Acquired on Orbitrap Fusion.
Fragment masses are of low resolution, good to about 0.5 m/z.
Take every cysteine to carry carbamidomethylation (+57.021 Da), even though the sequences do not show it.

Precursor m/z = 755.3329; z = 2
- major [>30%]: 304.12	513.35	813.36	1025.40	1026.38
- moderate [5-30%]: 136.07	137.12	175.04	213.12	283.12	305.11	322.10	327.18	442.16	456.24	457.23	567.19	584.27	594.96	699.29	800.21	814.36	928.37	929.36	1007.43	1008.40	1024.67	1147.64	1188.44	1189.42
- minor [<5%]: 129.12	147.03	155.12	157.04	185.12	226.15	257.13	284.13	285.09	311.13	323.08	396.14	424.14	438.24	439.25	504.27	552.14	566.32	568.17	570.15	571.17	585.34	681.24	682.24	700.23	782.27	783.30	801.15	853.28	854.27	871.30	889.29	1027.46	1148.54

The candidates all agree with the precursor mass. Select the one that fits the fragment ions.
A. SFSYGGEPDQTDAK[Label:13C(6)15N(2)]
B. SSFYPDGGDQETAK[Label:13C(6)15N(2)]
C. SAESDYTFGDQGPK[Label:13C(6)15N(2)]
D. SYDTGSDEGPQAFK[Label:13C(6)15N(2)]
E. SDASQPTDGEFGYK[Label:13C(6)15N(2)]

SSFYPDGGDQETAK[Label:13C(6)15N(2)], option B. Per candidate, the matched b and y ions number 11 for A, 14 for B, 3 for C, 1 for D and 1 for E.

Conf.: 0.99
Annotation: y1 155.12; y2 226.15; y3 327.18; y4 456.24; y5 584.27; y6 699.29; y8 813.36; y9 928.37; y10 1025.40; y10^2 513.35; y11 1188.44; b2 175.04; b3 322.10; y4-H2O 438.24; y5-H2O 566.32; y5-NH3 567.19; y6-H2O 681.24; y6-NH3 682.24; y10-H2O 1007.43; b2-H2O 157.04; b3-H2O 304.12; a2 147.03; immonium Y 136.07; y5-NH3 iso1 568.17; y5 iso1 585.34; y6 iso1 700.23; y8 iso1 814.36; y9 iso1 929.36; y10 iso1 1026.38; y11 iso1 1189.42